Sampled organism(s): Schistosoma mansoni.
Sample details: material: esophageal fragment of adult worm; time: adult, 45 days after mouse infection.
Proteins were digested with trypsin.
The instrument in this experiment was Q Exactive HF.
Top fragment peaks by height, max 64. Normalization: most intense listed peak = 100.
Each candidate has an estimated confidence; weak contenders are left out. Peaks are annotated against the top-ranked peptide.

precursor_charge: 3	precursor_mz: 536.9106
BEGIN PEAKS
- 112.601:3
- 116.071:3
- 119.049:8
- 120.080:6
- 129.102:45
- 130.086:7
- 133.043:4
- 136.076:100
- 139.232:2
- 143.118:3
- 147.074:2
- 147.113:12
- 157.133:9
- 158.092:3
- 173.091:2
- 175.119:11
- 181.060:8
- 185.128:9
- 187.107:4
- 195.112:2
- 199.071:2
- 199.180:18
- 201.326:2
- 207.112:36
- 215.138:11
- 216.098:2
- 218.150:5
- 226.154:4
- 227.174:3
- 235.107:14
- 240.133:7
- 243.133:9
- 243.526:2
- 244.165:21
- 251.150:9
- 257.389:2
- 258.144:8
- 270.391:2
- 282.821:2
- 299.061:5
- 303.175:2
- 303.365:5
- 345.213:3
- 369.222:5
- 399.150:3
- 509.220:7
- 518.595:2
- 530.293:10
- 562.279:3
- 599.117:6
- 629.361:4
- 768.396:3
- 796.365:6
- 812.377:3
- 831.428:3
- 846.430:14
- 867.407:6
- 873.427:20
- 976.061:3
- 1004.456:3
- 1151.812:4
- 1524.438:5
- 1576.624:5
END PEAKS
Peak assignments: [(147.113, "y1"), (218.150, "y2"), (509.220, "y4"), (796.365, "y7"), (867.407, "y8"), (1004.456, "y9"), (129.102, "y1-H2O"), (130.086, "y1-NH3"), (133.043, "imm. C(cam)")]
Peptide call: NM[+15.9949]TELHASSIC[+57.0215]MAK 80%; alternatively NTM[+15.9949]ELHASSIC[+57.0215]MAK 5%
The peaks leave doubt about the order of one residue pair.
Observed mass: 1607.710 Da
Likely also present: YALEEKDEVANTPK/3 at m/z 536.27, with b2 235.107, y2 244.165, y3 345.213, y5 530.293, y6 629.361, y8 873.427